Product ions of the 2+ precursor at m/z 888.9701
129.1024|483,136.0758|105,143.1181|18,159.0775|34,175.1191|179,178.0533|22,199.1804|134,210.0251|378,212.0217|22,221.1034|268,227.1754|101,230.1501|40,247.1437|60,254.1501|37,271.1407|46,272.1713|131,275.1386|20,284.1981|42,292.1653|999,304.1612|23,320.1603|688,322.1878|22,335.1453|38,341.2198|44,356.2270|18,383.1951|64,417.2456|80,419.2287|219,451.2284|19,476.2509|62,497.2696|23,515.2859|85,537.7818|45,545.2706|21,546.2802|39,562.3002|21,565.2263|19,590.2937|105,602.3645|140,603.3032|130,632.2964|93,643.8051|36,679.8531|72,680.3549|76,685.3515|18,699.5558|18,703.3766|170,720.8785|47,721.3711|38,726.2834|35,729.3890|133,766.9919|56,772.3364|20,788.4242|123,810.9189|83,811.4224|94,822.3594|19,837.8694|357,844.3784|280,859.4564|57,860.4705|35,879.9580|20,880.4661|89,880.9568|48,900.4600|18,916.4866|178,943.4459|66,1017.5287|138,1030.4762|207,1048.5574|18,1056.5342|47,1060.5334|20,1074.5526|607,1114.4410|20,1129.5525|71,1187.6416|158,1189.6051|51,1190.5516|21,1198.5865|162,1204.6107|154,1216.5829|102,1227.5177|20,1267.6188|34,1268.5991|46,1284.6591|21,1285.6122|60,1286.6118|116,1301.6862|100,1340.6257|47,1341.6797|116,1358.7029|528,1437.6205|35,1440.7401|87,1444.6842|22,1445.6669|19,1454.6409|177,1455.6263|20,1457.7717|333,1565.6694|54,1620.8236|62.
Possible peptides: {"[Carbamidomethyl]-VYVGNLGTGAGKGELER": "85%", "something unlisted": "15%"}
Precursor mass error: +5.1 ppm
Intensity explained: 59%
From protein: Serine/arginine-rich splicing factor 7 (SRSF7, Q16629)
Protein positions: 13-29
Organism: Homo sapiens
Measured neutral mass: 1775.926 Da
Order not fixed by the main ion series: G11-K12, G13-E14
Marked peaks: 129.1024 [a1], 136.0758 [imm Y], 159.0775 [GT internal], 175.1191 [y1], 271.1407 [VGN internal], 292.1653 [a2], 304.1612 [y2], 320.1603 [b2], 417.2456 [y3], 419.2287 [b3], 476.2509 [b4], 537.7818 [y11++], 562.3002 [a5], 590.2937 [b5], 603.3032 [y5], 679.8531 [y14++], 680.3549 [y14++ 13C], 703.3766 [b6], 720.8785 [y15-NH3++], 729.3890 [y15++], 788.4242 [y7], 810.9189 [y16++], 811.4224 [y16++ 13C], 859.4564 [y8], 879.9580 [precursor-H2O++], 900.4600 [b9-H2O], 916.4866 [y9], 1017.5287 [y10], 1056.5342 [y11-H2O], 1074.5526 [y11], 1187.6416 [y12], 1284.6591 [y13-NH3], 1301.6862 [y13], 1341.6797 [y14-NH3], 1358.7029 [y14], 1440.7401 [y15-NH3], 1457.7717 [y15], 1620.8236 [y16]

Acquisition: Organism(s): Homo sapiens. The sample: strain: HEK293T; material: cells; treatment: paclitaxel (mitotic arrest); time: mitosis; medium: DMEM with 10% fetal bovine serum; extract: anti-FLAG immunoprecipitation, in-gel digest. The digestion used trypsin. Instrument: Q Exactive HF; fragmentation: HCD.